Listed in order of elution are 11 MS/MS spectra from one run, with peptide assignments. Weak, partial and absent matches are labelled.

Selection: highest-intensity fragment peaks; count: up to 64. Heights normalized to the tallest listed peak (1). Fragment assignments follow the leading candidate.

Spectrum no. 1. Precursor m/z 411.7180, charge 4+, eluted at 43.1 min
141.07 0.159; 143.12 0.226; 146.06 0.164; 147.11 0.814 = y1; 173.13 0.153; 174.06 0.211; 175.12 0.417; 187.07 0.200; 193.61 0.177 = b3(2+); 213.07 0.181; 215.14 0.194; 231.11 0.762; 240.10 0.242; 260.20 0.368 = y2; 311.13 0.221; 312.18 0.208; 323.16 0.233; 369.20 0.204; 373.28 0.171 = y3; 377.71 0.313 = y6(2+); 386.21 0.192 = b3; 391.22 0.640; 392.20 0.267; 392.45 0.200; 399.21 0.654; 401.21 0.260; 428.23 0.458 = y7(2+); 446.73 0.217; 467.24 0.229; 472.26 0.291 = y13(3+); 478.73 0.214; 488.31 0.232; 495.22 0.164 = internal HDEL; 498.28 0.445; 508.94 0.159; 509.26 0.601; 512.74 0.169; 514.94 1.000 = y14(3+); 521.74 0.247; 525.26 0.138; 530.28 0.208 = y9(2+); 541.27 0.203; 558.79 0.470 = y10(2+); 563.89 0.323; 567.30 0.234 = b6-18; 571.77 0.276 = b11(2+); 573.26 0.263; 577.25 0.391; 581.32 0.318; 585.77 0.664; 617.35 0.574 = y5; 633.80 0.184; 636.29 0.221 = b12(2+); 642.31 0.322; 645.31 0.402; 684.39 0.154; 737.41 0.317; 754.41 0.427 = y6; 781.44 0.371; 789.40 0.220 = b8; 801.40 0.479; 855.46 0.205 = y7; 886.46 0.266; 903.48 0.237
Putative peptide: TQRAAGGFTHDELLK, probability 99%
Theoretical neutral mass: 1642.8427 Da
Precursor mass error: +0.1 ppm
Precursor neutral mass: 1642.843 Da
Order not shown by the fragments: G7-F8

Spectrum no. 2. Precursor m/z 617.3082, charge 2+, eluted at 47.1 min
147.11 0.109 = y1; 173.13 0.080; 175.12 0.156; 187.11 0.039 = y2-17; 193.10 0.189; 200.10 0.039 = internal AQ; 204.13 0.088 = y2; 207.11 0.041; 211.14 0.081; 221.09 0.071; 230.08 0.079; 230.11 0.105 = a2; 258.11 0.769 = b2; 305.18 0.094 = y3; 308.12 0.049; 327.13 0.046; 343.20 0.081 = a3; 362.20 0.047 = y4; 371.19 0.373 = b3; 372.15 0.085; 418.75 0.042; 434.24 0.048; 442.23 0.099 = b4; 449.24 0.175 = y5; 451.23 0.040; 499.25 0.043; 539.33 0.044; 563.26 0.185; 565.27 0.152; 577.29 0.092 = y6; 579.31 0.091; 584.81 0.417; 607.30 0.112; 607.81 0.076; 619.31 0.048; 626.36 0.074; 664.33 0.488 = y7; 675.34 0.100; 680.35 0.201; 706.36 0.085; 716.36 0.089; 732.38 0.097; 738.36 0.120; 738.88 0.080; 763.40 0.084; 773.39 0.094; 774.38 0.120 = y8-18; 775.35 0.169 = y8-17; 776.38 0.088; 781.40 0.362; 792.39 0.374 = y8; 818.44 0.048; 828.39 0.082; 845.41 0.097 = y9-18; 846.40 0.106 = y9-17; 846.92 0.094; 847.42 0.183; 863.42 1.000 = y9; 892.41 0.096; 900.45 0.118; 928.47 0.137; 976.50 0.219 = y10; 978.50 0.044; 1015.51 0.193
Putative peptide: (carb)-DVIAQSQSGTGK, probability 99%
Theoretical neutral mass: 1232.5997 Da
Precursor mass error: +1.7 ppm
Precursor neutral mass: 1232.602 Da
Order not shown by the fragments: D1-V2

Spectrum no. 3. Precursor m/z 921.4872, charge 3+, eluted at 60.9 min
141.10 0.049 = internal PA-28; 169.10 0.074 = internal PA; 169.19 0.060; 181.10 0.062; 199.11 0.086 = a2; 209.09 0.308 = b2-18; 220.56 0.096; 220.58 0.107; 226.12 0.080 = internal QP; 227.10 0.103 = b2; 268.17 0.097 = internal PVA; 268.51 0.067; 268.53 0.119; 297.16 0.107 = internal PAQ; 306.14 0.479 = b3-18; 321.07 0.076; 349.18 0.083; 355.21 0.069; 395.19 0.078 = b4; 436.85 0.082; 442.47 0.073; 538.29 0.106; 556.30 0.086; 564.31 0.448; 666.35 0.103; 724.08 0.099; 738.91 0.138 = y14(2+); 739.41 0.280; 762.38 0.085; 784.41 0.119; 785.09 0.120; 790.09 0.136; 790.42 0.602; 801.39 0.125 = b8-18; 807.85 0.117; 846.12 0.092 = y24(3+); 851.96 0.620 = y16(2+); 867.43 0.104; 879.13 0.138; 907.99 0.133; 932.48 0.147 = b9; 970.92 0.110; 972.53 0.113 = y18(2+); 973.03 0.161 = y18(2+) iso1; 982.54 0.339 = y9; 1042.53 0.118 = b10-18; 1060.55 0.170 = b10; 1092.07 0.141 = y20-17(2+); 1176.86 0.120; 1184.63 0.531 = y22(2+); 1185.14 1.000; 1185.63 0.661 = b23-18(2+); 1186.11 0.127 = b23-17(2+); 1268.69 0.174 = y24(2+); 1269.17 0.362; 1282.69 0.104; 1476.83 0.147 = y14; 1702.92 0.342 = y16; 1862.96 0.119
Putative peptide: EPPAPAQQLQPQ(deam)PVAVQGPEPARVEK, probability 80% / EPPAPAQQLQPQPVAVQ(deam)GPEPARVEK, probability 5%
The doubt is over which residue is modified.
Precursor neutral mass: 2761.440 Da

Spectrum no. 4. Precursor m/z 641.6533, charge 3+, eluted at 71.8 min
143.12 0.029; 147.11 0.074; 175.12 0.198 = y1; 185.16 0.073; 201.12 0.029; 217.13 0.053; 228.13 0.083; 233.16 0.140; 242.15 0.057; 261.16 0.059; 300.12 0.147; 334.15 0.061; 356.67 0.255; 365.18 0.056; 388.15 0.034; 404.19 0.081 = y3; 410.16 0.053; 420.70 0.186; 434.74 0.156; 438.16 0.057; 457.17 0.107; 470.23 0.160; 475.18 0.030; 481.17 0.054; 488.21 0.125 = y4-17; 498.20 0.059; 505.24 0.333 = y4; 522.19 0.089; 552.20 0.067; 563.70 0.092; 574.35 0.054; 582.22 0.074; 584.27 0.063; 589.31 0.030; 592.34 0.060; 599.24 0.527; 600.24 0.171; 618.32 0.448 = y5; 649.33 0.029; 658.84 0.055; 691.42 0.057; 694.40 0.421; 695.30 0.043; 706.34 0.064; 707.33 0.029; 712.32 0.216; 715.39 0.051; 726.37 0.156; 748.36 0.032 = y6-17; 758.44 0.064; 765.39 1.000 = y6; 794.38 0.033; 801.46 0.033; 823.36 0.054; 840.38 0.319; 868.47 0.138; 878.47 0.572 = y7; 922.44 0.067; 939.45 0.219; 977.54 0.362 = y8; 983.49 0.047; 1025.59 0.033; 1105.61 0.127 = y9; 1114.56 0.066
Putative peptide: (ac)-M(ox)SADNQLQVIFITNDR, probability 90%
Theoretical neutral mass: 1921.9204 Da
Precursor mass error: +9.2 ppm
Precursor neutral mass: 1921.938 Da
Order not shown by the fragments: M1-L7, N14-D15

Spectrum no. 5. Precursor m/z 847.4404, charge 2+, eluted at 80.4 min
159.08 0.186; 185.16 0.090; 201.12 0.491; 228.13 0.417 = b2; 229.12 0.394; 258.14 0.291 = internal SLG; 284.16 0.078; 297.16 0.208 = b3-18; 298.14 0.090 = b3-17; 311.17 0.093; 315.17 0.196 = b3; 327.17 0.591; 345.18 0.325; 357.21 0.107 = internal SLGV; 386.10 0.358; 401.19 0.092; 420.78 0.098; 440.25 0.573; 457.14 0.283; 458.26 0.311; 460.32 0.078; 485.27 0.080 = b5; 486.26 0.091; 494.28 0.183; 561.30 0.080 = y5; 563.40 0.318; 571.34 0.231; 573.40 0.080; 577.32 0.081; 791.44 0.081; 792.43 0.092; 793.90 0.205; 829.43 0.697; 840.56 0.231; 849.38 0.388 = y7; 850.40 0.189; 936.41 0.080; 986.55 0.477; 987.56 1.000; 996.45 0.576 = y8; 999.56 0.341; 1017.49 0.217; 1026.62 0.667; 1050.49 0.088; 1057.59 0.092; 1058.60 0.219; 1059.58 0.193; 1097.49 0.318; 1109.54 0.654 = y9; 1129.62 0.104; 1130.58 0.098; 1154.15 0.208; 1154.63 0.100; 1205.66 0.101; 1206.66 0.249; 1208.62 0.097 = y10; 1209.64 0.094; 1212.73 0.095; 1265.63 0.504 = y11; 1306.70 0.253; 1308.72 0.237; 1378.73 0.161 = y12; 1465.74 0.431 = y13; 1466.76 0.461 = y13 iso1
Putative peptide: VQSLGVLFC(cam)QGEVTR with an M+1 precursor, probability 90%
Theoretical neutral mass: 1691.8665 Da
Precursor neutral mass: 1692.866 Da (M+1 peak)
Order not shown by the fragments: V1-Q2, C9-Q10, G11-R15

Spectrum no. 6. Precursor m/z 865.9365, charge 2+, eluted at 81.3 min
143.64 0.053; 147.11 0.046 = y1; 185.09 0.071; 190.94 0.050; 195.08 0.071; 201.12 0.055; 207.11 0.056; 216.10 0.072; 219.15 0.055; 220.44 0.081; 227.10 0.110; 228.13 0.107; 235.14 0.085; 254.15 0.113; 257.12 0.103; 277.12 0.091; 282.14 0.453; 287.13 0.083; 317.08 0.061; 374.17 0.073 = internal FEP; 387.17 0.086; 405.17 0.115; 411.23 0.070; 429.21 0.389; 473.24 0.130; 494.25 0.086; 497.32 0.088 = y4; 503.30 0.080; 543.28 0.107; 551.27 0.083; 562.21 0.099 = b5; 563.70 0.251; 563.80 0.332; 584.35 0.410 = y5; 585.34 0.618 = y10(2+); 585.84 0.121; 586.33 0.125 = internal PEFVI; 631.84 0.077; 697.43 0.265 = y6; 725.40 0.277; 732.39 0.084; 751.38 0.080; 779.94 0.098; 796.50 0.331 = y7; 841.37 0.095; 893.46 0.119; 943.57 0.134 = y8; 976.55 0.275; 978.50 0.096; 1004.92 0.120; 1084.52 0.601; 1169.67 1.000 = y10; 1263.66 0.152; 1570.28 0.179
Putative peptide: (pyro)-QSSFEPEFVISPRPK, probability 90%
Theoretical neutral mass: 1729.8675 Da
Precursor mass error: -5.2 ppm
Precursor neutral mass: 1729.858 Da
Order not shown by the fragments: Q1-E5, P6-E7, P12-P14

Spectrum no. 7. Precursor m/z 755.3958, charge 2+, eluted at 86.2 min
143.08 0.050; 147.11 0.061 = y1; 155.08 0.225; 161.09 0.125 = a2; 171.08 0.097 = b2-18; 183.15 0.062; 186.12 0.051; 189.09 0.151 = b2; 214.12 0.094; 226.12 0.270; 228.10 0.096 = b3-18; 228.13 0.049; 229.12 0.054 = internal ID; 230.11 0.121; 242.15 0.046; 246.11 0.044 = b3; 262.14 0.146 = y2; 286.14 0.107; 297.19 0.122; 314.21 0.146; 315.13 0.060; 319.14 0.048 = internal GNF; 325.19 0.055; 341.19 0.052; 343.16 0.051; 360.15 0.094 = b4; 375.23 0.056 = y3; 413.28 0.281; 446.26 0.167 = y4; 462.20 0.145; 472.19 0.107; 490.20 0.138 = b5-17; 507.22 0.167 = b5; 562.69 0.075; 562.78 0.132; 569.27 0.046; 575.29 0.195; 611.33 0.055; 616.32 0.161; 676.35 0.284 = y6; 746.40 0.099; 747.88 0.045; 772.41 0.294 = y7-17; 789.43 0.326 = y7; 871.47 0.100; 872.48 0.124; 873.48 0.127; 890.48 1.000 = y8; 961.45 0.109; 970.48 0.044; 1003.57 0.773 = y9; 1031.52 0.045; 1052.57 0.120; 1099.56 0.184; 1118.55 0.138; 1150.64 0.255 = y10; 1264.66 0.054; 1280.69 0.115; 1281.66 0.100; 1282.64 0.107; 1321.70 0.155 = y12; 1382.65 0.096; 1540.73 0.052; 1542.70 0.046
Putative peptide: STGNFLTLTQ(deam)AIDK, probability 99%
Theoretical neutral mass: 1508.7722 Da
Precursor mass error: +3.2 ppm
Precursor neutral mass: 1508.777 Da
Order not shown by the fragments: S1-T2, T9-Q10

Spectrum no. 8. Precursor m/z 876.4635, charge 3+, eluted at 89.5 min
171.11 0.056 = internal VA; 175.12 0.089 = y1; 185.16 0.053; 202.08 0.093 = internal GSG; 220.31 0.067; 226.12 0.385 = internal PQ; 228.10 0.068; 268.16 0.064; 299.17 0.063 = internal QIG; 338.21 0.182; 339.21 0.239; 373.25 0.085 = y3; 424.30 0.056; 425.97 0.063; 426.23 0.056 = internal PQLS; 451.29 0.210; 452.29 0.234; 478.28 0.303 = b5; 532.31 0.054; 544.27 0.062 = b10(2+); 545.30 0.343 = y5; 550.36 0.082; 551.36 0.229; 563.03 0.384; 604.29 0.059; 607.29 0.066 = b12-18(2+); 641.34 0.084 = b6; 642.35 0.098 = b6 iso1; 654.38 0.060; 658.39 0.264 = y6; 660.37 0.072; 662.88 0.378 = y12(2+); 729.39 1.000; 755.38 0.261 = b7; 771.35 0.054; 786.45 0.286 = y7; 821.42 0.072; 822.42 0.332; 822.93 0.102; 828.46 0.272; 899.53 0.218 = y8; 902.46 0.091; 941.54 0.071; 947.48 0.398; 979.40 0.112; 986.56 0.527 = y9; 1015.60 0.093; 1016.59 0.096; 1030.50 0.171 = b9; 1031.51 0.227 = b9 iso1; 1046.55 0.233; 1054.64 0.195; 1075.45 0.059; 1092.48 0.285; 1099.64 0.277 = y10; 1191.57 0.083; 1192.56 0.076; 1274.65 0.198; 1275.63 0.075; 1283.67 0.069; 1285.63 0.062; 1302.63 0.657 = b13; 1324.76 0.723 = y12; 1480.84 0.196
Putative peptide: HGVAIYNFQGSGAPQLSLQIGDVVR with an M+1 precursor, probability 90%
Theoretical neutral mass: 2625.3663 Da
Precursor neutral mass: 2626.369 Da (M+1 peak)
Order not shown by the fragments: H1-I5, F8-Q9, S11-A13, P14-Q15, G21-D22

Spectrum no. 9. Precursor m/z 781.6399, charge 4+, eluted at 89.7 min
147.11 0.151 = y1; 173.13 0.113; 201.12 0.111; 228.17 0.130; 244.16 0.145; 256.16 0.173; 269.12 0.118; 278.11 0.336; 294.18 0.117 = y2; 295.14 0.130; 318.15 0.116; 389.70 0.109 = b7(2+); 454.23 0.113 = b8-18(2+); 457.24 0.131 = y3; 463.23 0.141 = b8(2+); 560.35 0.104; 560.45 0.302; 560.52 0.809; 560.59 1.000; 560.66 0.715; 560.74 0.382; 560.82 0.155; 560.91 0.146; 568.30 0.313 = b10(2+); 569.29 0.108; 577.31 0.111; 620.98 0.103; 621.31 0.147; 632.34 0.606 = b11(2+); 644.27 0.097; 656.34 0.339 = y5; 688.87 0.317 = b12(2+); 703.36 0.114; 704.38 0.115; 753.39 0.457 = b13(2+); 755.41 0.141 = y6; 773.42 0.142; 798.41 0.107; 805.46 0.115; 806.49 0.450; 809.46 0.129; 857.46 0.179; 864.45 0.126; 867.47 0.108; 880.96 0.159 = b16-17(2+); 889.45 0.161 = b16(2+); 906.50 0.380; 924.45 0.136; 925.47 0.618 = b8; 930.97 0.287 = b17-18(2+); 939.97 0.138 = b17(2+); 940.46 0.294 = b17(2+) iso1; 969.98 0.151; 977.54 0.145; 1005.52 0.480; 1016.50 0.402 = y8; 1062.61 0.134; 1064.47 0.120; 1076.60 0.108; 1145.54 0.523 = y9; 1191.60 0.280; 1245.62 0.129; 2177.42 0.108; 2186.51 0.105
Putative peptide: RPASHQTFPLQLESGQTVEC(cam)TVAQYFK with an M+1 precursor, probability 90%
Theoretical neutral mass: 3121.5291 Da
Precursor neutral mass: 3122.530 Da (M+1 peak)
Order not shown by the fragments: R1-T7, P9-L10, S14-Q16, C20-T21, A23-Q24

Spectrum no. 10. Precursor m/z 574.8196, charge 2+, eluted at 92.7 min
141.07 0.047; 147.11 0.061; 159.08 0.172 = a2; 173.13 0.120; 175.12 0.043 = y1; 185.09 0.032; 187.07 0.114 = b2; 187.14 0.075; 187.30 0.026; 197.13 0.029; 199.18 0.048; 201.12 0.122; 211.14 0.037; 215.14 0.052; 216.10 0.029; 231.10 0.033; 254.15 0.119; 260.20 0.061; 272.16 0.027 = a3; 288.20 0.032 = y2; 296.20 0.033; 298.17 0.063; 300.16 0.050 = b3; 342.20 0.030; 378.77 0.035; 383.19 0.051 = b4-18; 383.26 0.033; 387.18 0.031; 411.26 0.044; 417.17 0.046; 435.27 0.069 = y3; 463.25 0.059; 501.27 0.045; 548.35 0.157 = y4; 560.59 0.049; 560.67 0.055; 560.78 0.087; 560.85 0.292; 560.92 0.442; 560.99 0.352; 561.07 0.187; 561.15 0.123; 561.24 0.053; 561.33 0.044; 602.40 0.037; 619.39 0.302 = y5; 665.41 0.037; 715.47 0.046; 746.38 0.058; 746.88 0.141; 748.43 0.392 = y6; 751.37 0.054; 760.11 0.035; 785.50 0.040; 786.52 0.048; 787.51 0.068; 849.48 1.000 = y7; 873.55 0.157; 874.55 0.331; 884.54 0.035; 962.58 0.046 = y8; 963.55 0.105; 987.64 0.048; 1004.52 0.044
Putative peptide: DAITQ(deam)ALFLR, probability 99%
Theoretical neutral mass: 1147.6237 Da
Precursor mass error: +0.8 ppm
Precursor neutral mass: 1147.625 Da
Order not shown by the fragments: D1-A2

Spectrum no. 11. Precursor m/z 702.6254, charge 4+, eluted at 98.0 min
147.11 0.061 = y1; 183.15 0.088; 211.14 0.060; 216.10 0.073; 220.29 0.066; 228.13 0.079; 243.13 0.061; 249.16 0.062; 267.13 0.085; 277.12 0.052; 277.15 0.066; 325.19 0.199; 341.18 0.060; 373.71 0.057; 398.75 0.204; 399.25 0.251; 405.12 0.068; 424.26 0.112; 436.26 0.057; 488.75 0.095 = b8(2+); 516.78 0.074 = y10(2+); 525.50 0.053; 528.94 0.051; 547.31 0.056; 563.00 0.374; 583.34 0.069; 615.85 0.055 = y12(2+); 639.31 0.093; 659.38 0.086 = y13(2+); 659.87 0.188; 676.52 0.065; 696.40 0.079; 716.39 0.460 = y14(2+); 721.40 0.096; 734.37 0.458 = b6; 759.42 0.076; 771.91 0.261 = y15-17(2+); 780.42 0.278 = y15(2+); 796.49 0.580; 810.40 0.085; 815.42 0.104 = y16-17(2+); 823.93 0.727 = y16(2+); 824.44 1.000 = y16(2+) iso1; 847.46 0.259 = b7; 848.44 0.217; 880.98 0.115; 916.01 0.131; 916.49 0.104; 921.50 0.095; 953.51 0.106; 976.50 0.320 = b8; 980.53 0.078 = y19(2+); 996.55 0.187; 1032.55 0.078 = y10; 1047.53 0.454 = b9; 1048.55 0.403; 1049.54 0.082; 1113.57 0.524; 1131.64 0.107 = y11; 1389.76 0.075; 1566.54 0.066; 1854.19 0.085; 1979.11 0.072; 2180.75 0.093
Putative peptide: KFESEILEAISQNSVVIIRGATGC(cam)GK with an M+1 precursor, probability 90%
Theoretical neutral mass: 2805.4695 Da
Precursor neutral mass: 2806.472 Da (M+1 peak)
Order not shown by the fragments: K1-I6, I17-G25

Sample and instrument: Material from Homo sapiens was analysed. The study asks how much of the proteome change seen in cell-cycle-arrested human NB4 myeloid leukemia cells reflects arrest-specific stress rather than normal cell cycle regulation. Cells were arrested in G0/G1 by serum starvation, in S phase by hydroxyurea or in G2 by the CDK1 inhibitor RO-3306, in triplicate. Label-free proteomes were compared with each other and with an earlier elutriation dataset. Conditions of this sample: strain: NB4; material: cells; medium: RPMI-1640; method: label-free nanoLC-MS/MS, Q Exactive, Top10 HCD. The proteins underwent trypsin digestion. Fragmentation = HCD.